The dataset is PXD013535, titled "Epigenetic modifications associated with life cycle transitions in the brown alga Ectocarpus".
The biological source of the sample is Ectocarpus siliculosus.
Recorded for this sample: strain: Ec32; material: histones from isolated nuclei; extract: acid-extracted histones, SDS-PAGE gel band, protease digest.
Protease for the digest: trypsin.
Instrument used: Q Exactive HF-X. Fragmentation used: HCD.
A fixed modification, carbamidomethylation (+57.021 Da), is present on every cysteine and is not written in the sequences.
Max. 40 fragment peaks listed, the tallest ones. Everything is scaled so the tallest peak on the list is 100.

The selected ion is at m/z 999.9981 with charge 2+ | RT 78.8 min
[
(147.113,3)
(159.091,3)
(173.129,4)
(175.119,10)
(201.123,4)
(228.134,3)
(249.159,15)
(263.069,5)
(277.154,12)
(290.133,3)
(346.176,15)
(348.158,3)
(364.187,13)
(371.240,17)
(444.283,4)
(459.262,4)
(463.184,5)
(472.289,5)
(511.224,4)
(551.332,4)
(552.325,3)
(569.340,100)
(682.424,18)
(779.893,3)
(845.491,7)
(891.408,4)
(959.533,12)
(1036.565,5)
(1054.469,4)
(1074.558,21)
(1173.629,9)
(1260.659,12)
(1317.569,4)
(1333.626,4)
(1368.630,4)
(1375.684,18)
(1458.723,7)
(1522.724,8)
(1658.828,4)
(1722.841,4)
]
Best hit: IYSLM(+15.99)DSVDNYIPTPVR (confident, 99%)
Chemical formula: C89H139N21O29S | Calculated monoisotopic mass: 1997.9768 Da | Mass error: +2.4 ppm | Explained intensity: 88% | Cleavages seen: 14 of 16 | Source protein: Elongation factor Tu, chloroplastic (tufA, D1J725) | Residues: 199-215 | Measured neutral mass: 1997.982 Da
Fragment assignments:
[
(147.113,3) ?
(159.091,3) ?
(173.129,4) int SL-CO
(175.119,10) y1
(201.123,4) int SL
(228.134,3) ?
(249.159,15) a2
(263.069,5) int M(+15.99)D
(277.154,12) b2
(290.133,3) ?
(346.176,15) b3-H2O
(348.158,3) int SLM(+15.99)
(364.187,13) b3
(371.240,17) y3
(444.283,4) ?
(459.262,4) b4-H2O
(463.184,5) int SLM(+15.99)D
(472.289,5) y4
(511.224,4) int YSLM(+15.99)
(551.332,4) y5-H2O
(552.325,3) ?
(569.340,100) y5
(682.424,18) y6
(779.893,3) ?
(845.491,7) y7
(891.408,4) ?
(959.533,12) y8
(1036.565,5) ?
(1054.469,4) ?
(1074.558,21) y9
(1173.629,9) y10
(1260.659,12) y11
(1317.569,4) b11
(1333.626,4) ?
(1368.630,4) ?
(1375.684,18) y12
(1458.723,7) y13-CH4SO
(1522.724,8) y13
(1658.828,4) ?
(1722.841,4) y15
]